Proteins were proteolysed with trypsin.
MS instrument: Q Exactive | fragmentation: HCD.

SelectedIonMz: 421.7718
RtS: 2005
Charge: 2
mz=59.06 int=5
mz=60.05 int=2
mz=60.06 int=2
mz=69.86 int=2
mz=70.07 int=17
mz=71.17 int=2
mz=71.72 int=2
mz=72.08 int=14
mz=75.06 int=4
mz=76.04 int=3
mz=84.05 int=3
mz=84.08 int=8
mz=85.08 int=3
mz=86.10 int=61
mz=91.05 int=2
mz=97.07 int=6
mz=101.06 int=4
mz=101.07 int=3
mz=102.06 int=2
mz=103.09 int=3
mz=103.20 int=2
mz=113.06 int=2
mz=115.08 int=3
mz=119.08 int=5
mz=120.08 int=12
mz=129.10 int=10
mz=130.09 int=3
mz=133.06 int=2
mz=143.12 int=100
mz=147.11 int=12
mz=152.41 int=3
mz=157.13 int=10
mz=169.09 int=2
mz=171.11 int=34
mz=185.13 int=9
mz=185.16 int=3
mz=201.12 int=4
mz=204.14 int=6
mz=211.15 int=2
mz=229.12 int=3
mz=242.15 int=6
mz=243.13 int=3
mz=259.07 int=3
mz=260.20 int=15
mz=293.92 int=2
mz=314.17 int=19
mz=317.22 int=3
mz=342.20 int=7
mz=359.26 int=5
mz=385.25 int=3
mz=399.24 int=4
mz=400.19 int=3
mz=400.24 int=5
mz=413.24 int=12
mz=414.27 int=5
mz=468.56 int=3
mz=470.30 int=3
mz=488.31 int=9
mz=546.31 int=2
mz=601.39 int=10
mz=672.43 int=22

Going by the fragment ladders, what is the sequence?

The precursor, m/z 421.7718 with charge state 2+, has neutral mass 841.529 Da.

y ladder, read from the C-terminal end, beginning with water plus a proton (19.018):
y1 147.11: +128.09 = K
y2 260.20: +113.09 = L/I
y3 359.26: +99.06 = V
y4 488.31: +129.05 = E
y5 601.39: +113.08 = L/I
y6 672.43: +71.04 = A
The last y ion falls 170.11 short of MH+, which corresponds to possibly A + V, or G + L/I (order not shown)

b series, read from the N-terminus, beginning at a proton (1.007):
b2 171.11: +170.10 = possibly A + V, or G + L/I (order not shown)
b3 242.15: +71.04 = A

Putting the steps together: [gap 170.10]ALEVLK. This is not a full sequence. Any L could be I.

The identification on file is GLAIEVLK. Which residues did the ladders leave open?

- GL: calculated 170.106, observed 170.10
Whole peptide: calculated 841.527 Da, measured 841.529.

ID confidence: 0.99
Annotation: {"72.08": "V immonium", "84.05": "E-18 immonium", "84.08": "K-17 immonium", "86.10": "L/I immonium", "102.06": "E immonium", "129.10": "y1-18", "130.09": "y1-17", "143.12": "a2", "147.11": "y1", "157.13": "int(LA-28)", "171.11": "b2", "185.13": "int(LA)", "201.12": "int(EV-28)", "229.12": "int(EV)", "242.15": "b3", "243.13": "int(IE)", "260.20": "y2", "314.17": "int(AIE)", "342.20": "int(IEV)", "359.26": "y3", "413.24": "int(AIEV)", "470.30": "y4-18", "488.31": "y4", "601.39": "y5", "672.43": "y6"}